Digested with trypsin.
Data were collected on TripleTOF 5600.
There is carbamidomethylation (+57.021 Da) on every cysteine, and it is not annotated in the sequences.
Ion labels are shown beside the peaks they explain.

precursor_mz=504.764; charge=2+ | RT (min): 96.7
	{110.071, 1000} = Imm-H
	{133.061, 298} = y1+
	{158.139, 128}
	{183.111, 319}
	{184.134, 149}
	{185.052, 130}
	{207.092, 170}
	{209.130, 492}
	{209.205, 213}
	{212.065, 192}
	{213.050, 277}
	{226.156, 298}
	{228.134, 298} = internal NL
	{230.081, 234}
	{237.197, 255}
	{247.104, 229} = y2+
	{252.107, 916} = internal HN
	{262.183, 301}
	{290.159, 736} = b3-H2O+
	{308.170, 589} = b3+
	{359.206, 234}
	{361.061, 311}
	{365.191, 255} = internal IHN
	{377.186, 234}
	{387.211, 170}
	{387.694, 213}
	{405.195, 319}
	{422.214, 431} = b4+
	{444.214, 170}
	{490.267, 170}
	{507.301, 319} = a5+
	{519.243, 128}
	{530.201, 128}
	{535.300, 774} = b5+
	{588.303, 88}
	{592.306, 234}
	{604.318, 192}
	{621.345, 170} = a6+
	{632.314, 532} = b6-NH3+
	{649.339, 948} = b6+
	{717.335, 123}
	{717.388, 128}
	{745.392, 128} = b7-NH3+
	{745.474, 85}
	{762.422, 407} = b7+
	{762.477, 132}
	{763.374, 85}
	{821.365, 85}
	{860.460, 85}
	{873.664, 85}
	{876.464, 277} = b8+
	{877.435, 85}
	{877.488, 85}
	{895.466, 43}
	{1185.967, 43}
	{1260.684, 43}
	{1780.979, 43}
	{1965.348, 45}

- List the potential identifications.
  GIHNLNLNN - 0.99

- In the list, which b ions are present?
  b3, b4, b5, b6, b7 and b8.

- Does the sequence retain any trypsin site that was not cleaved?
  Missed cleavages: none.

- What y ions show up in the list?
  y1 and y2.

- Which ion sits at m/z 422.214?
  Ion b4+ is the peak at m/z 422.214: the first 4 residues (GIHN), charge 1+.